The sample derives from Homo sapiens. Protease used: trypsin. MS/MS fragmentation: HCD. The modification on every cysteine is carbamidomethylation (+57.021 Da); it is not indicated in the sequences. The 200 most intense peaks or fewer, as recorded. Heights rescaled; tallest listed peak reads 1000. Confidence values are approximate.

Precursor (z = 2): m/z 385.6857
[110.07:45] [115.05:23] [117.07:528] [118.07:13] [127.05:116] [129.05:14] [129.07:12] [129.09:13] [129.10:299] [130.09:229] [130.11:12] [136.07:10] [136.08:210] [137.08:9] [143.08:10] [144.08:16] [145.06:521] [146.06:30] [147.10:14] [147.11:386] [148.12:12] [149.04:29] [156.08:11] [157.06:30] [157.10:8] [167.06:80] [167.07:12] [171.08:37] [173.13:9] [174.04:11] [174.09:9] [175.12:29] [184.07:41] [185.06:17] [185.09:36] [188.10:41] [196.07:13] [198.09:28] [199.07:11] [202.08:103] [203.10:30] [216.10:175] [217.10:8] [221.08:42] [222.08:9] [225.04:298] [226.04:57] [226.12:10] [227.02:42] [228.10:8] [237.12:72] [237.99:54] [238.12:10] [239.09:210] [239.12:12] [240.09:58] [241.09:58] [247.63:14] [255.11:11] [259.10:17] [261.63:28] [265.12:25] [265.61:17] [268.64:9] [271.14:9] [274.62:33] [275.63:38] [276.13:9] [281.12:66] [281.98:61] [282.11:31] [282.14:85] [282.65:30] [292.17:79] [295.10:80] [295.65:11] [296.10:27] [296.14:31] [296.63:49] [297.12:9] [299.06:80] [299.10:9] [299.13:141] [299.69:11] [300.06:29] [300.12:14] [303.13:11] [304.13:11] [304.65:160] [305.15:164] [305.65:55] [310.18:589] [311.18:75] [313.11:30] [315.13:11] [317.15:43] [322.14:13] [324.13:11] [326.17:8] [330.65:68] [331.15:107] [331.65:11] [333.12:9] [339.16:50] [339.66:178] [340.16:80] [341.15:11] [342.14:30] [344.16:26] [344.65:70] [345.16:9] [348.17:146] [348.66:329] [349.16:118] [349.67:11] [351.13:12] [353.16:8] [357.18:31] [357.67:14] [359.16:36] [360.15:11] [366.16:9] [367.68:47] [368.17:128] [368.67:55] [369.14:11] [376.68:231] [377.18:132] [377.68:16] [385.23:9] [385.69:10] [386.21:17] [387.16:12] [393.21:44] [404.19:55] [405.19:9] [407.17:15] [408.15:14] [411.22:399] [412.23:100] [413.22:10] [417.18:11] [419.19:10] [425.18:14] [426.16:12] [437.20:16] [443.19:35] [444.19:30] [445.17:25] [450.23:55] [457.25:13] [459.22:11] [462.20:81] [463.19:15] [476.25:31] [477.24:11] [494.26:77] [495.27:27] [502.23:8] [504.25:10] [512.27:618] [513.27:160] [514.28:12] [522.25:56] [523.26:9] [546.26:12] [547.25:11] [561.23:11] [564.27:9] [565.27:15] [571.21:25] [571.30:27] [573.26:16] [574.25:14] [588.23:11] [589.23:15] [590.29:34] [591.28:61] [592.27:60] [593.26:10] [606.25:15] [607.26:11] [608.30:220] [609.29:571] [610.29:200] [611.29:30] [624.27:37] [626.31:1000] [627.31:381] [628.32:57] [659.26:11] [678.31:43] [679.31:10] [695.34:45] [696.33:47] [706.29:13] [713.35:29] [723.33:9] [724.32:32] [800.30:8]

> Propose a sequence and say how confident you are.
{"GSNTTYK": 0.99}

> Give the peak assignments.
147.11 y1, 310.18 y2, 411.22 y3, 512.27 y4, 626.31 y5, 713.35 y6, 357.18 y6++, 145.06 b2, 259.10 b3, 360.15 b4, 129.10 y1-H2O, 130.09 y1-NH3, 292.17 y2-H2O, 393.21 y3-H2O, 494.26 y4-H2O, 247.63 y4-H2O++, 608.30 y5-H2O, 609.29 y5-NH3, 304.65 y5-H2O++, 305.15 y5-NH3++, 695.34 y6-H2O, 348.17 y6-H2O++, 348.66 y6-NH3++, 127.05 b2-H2O, 241.09 b3-H2O, 342.14 b4-H2O, 443.19 b5-H2O, 606.25 b6-H2O, 117.07 a2, 376.68 precursor-H2O++, 174.09 internal-SN-CO, 184.07 internal-SN-H2O, 185.09 internal-TT-H2O, 188.10 internal-NT-CO, 198.09 internal-NT-H2O, 202.08 internal-SN, 203.10 internal-TT, 216.10 internal-NT, 237.12 internal-TY-CO, 265.12 internal-TY, 299.13 internal-NTT-H2O, 303.13 internal-SNT, 317.15 internal-NTT, 366.16 internal-TTY, 136.08 imm. Y, 118.07 a2 iso1, 130.11 y1-H2O iso1, 137.08 imm. Y iso1, 146.06 b2 iso1, 148.12 y1 iso1, 217.10 internal-NT iso1, 238.12 internal-TY-CO iso1, 305.65 y5-NH3++ iso1, 311.18 y2 iso1, 349.16 y6-NH3++ iso1, 349.67 y6-NH3++ iso2, 377.18 precursor-H2O++ iso1, 377.68 precursor-H2O++ iso2, 412.23 y3 iso1, 495.27 y4-H2O iso1, 513.27 y4 iso1, 514.28 y4 iso2, 607.26 b6-H2O iso1, 610.29 y5-NH3 iso1, 611.29 y5-NH3 iso2, 627.31 y5 iso1, 628.32 y5 iso2

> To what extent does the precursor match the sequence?
The error is -4.9 ppm relative to the theoretical m/z of 385.6876.

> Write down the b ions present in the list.
b2, b3 and b4.